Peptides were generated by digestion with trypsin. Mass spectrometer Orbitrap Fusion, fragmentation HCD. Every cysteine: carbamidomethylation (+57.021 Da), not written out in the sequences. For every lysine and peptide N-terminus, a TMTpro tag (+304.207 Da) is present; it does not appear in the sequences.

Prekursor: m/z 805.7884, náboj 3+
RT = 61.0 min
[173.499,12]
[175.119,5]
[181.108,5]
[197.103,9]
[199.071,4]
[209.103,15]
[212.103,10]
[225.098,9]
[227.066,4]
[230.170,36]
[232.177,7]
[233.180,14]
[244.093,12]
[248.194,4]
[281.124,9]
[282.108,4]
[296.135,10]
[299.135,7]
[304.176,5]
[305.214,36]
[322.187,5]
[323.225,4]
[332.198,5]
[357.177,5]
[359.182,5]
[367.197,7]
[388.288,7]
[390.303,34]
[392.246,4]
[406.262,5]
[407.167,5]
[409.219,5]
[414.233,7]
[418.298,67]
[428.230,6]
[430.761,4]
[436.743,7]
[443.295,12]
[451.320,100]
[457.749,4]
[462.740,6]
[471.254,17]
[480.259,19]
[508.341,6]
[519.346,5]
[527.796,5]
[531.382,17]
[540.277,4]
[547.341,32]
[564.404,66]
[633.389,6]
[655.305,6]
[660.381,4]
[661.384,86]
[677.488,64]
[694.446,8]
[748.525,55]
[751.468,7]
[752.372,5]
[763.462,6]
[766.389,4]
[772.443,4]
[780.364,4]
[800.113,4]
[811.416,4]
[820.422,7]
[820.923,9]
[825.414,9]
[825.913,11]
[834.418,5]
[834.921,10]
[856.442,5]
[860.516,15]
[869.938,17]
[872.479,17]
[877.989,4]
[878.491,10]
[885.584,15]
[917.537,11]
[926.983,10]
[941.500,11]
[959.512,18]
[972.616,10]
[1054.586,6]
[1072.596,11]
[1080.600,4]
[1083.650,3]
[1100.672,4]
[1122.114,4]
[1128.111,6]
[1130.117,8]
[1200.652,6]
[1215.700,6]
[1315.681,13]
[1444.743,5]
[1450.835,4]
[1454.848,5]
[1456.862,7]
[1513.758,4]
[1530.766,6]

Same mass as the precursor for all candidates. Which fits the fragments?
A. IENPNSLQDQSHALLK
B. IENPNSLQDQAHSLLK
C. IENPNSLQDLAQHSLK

IENPNSLQDQSHALLK, labeled A.

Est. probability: 99%
Fragment matches: {"y1": 451.320, "b3": 661.384, "b1": 418.298, "y2": 564.404, "y3": 677.488, "y4": 748.525, "cleaved tag": 305.214, "a1": 390.303, "b2": 547.341, "b6": 959.512, "b13++": 869.938, "b5": 872.479, "y5": 885.584, "int HA": 209.103, "b9": 1315.681, "y5++": 443.295, "int EN": 244.093, "b7": 1072.596, "b6-H2O": 941.500, "b12-NH3++": 825.913, "int NP": 212.103, "int SHA": 296.135, "b12++ iso1": 834.921, "y6": 972.616, "int SH-CO": 197.103, "int SH": 225.098, "b12-H2O++": 825.414, "int PNS-H2O": 281.124, "int PNS": 299.135, "b11": 1530.766, "b7-H2O": 1054.586, "int PNSLQD": 655.305, "y8": 1215.700, "a3": 633.389, "b8": 1200.652, "int LQD": 357.177, "b12++": 834.418, "int HAL": 322.187, "int SHAL": 409.219, "int HA-CO": 181.108, "a2": 519.346, "b11-NH3": 1513.758, "y11++": 772.443, "p-NH3+++": 800.113, "y13++": 877.989, "int PNSLQ": 540.277, "y7": 1100.672, "y7-NH3": 1083.650}